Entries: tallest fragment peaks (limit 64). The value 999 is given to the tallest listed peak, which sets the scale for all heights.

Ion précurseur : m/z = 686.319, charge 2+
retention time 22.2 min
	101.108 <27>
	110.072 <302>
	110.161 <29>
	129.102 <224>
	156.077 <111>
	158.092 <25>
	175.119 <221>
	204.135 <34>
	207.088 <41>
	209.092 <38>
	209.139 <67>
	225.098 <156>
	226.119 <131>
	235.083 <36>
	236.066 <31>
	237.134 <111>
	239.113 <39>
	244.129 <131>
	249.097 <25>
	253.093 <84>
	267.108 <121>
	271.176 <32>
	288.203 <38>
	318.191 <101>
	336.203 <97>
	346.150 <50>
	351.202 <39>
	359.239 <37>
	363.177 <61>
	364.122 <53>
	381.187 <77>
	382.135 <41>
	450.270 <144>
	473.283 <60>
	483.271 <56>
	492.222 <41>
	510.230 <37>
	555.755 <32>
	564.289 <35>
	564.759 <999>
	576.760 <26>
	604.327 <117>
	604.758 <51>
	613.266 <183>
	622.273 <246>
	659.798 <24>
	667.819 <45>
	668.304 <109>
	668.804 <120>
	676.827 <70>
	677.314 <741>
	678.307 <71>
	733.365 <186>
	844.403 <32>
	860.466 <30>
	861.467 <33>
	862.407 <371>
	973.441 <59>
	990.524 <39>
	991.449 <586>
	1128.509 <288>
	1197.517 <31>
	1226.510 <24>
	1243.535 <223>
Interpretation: KN[+0.9840]HEEEMNALR, 99%
Chemical formula: C55H90N18O21S | Calculated monoisotopic mass: 1370.6249 Da | Bond coverage: 10 of 10 | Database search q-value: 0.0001 | Observed mass: 1370.623 Da | Order taken from the database: none
Fragment matches:
175.119,y1 +R
288.203,y2 +L
359.239,y3 +A
473.283,y4 +N
604.327,y5 +M
733.365,y6 +E
862.407,y7 +E
991.449,y8 +E
1128.509,y9 +H
564.759,y9²⁺
1243.535,y10 +N[+0.9840]
622.273,y10²⁺
244.129,b2 +KN[+0.9840]
381.187,b3 +H
510.230,b4 +E
1197.517,b10
158.092,y1-NH3
271.176,y2-NH3
844.403,y7-H2O
973.441,y8-H2O
555.755,y9-H2O²⁺
1226.510,y10-NH3
613.266,y10-H2O²⁺
226.119,b2-H2O
363.177,b3-H2O
492.222,b4-H2O
101.108,a1
677.314,prec-H2O²⁺
225.098,internal N[+0.9840]H-CO
239.113,internal HE-CO
249.097,internal HE-H2O
253.093,internal N[+0.9840]H
267.108,internal HE
364.122,internal N[+0.9840]HE-H2O
382.135,internal N[+0.9840]HE
110.072,immonium H

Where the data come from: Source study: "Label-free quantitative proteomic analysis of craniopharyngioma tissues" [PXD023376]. The sample material stems from Homo sapiens. The digesting enzyme was trypsin. Which instrument and fragmentation? Q Exactive Plus and HCD.